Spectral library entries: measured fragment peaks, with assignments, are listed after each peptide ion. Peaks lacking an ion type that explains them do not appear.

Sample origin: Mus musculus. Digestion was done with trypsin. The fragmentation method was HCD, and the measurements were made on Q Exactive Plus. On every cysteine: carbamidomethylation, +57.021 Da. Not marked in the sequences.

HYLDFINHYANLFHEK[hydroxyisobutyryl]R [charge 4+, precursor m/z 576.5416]
110.072 100 immonium H
120.081 34 immonium F
136.076 27 immonium Y
175.119 8 y1
186.087 3 int AN
207.113 3 int YA-CO
235.108 5 int YA
249.161 11 int YL-CO
252.109 9 int NH
267.109 3 int HE
273.135 27 a2
277.154 3 int YL
301.129 29 b2
328.181 18 y4++
349.149 3 int YAN
389.252 20 y2
392.183 5 int YLD
396.203 7 b3-H2O
414.215 3 b3
467.575 4 y10+++
518.294 20 y3
520.754 8 b8++
529.241 14 b4
550.797 5 y8++
572.278 3 prec-NH3++++
602.285 4 b9++
632.330 7 y9++
637.808 5 b10++
638.321 7 y4-NH3
648.315 6 a5
655.354 39 y4
676.310 16 b5
686.317 3 b11-NH3++
694.829 12 b11++
700.858 5 y10++
751.370 3 b12++
751.872 3 b12++ isotope
757.882 5 y11++
789.391 6 b6
802.422 20 y5
903.443 9 b7
915.498 5 y6
945.473 4 y14++
1029.542 6 y7
1100.582 14 y8
1263.650 10 y9
Conf.: strong